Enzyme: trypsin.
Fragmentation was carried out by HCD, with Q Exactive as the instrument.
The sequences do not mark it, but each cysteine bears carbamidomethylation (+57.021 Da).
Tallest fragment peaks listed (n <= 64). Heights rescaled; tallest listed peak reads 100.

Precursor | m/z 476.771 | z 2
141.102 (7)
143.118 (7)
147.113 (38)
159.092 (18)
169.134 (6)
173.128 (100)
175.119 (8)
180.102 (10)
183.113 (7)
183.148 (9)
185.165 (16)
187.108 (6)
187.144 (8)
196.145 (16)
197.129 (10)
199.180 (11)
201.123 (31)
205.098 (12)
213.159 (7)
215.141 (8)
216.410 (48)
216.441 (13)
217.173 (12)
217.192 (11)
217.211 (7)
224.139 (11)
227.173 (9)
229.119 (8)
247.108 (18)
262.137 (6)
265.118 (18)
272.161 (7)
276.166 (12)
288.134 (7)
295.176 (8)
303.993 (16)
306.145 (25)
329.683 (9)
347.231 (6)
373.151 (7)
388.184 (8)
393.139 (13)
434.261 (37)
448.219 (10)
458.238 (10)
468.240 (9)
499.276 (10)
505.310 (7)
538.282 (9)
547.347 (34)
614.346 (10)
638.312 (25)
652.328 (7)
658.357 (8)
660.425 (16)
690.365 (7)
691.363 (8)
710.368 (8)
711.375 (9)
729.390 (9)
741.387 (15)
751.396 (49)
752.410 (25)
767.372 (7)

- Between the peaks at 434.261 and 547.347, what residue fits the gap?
  The spacing comes out at 113.086. That corresponds to leucine or isoleucine (L/I), residue mass 113.084.

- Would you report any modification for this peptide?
  No, none.

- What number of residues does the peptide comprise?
  Residues: 8.

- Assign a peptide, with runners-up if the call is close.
  EYILSSLK (confident, 98%)

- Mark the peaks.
  147.11,y1
347.23,y3
434.26,y4
547.35,y5
660.43,y6
388.18,b3-H2O
265.12,a2

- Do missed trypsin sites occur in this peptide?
  Missed cleavages: none.

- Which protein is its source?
  Sialin (SLC17A5, A0AAA9U0I2), residues 371 to 378.